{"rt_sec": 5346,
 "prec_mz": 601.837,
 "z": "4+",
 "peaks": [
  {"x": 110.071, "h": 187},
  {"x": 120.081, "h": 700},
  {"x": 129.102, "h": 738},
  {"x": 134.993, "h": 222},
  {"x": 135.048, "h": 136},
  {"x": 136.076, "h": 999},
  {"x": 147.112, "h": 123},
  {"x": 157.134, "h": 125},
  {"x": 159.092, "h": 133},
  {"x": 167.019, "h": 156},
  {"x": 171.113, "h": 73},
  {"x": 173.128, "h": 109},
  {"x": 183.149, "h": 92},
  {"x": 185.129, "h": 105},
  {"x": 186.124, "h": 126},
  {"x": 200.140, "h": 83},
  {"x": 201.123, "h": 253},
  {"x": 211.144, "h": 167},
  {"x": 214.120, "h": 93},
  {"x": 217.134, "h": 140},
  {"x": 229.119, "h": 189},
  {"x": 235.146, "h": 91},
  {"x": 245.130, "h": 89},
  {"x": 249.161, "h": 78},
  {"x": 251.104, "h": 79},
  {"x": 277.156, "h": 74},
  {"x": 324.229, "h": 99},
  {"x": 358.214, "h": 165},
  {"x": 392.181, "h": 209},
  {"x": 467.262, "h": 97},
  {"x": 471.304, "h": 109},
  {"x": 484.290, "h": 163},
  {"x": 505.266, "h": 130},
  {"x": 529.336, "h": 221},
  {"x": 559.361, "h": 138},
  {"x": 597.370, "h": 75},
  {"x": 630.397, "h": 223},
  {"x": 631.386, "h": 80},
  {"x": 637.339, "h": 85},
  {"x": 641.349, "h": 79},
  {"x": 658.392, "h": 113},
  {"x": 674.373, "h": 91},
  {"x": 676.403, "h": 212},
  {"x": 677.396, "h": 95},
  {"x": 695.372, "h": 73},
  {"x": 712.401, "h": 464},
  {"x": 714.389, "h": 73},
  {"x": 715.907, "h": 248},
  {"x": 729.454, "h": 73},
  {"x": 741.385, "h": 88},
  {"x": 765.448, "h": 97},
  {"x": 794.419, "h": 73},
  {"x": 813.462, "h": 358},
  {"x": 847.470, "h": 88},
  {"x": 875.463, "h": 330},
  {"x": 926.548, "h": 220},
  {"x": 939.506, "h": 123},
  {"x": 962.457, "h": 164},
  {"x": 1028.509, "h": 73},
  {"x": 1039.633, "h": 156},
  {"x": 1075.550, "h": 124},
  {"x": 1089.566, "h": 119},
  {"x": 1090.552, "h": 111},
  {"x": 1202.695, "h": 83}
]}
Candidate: KNLQLDYVDLYLIHFPVSVK (confidence 99%)
Monoisotopic mass: 2403.3202 Da | Bonds covered: 13 of 19 | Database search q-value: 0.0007
Interpreted peaks:
ion	m/z
imm Y	136.08
y1-H2O	129.10
imm F	120.08
b6	712.40
y7	813.46
b7	875.46
int. LD-CO	201.12
y12++	715.91
y5	529.34
y8	926.55
y6	676.40
int. LDY	392.18
int. LD	229.12
imm H	110.07
b4	484.29
y9	1039.63
int. FP-CO	217.13
int. DLYL	505.27
y1	147.11
b9	1089.57
y11++	658.39
y13++	765.45
b4-NH3	467.26
int. FP	245.13
a7	847.47
y10	1202.70
int. LY-CO	249.16
b5	597.37
int. LY	277.16
b6-NH3	695.37

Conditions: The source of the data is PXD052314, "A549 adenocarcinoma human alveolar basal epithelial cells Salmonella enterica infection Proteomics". Species listed for the study: Escherichia coli and Homo sapiens. Experimental condition: strain: A549; material: cells. The peptides went into the measurement without being digested by a protease. Measured on Orbitrap Exploris 480 (HCD).